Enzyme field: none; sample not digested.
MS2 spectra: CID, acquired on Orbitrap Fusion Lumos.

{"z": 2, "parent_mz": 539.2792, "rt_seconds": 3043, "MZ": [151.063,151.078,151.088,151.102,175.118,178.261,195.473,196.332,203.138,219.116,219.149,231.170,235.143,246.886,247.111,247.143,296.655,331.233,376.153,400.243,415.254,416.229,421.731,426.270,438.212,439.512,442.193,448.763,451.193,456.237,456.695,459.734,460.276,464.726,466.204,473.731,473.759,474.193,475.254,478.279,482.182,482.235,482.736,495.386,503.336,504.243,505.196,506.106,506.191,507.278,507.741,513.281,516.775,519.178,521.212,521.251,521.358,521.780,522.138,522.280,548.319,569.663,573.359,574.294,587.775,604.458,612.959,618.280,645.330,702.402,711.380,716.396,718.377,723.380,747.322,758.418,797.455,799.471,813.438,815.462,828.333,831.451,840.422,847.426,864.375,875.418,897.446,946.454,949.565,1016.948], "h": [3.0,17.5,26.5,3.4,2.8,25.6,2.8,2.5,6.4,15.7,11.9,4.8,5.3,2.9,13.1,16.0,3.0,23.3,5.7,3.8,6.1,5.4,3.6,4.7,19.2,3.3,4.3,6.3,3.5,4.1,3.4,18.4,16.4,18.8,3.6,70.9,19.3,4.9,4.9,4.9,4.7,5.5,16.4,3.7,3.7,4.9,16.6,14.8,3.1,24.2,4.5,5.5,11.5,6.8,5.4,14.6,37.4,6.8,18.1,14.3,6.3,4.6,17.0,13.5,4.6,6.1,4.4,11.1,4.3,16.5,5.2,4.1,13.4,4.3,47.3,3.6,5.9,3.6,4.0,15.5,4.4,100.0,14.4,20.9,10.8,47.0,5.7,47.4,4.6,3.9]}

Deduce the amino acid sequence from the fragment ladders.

Precursor record: m/z 539.2792 | charge 2+ | neutral mass 1076.544 Da.

y ladder as read from the C-terminus, with water plus a proton (19.018) as the base:
y2 203.138: +184.120 = a gap (could be A + L/I, in either order)
y3 331.233: +128.095 = K
y4 460.276: +129.043 = E
y5 573.359: +113.083 = L/I
y6 702.402: +129.043 = E
y7 831.451: +129.049 = E
From the last y ion to the intact peptide (MH+): 246.10 = a gap (could be M(+15.99) + V, in either order)

b series | from N-terminus | start H+ (1.007):
b2 247.111: +246.104 = a gap (could be M(+15.99) + V, in either order)
b3 376.153: +129.042 = E
b4 505.196: +129.043 = E
b5 618.280: +113.084 = L/I
b6 747.322: +129.042 = E
b7 875.418: +128.096 = K
b8 946.454: +71.036 = A
Interval from the last b ion to the full peptide (MH+ less H2O): 113.09 = L/I

The steps fix [246.104 Da]EELEKAL, where a mass stands for residues that they leave open. L = Leu or Ile.

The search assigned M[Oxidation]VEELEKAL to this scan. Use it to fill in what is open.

The gap of 246.104 is M[Oxidation]V, calculated 246.104.
Its calculated mass is 1076.542 Da, and the precursor gives 1076.544.

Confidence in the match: very strong, 99%
Peak annotations: [(203.138, "y2"), (219.116, "a2"), (247.111, "b2"), (331.233, "y3"), (376.153, "b3"), (416.229, "y7²⁺"), (438.212, "b7²⁺"), (460.276, "y4"), (464.726, "b8-H2O²⁺"), (473.731, "b8²⁺"), (505.196, "b4"), (507.278, "parent-CH4SO²⁺"), (573.359, "y5"), (618.280, "b5"), (702.402, "y6"), (747.322, "b6"), (813.438, "y7-H2O"), (831.451, "y7"), (847.426, "a7"), (875.418, "b7"), (946.454, "b8")]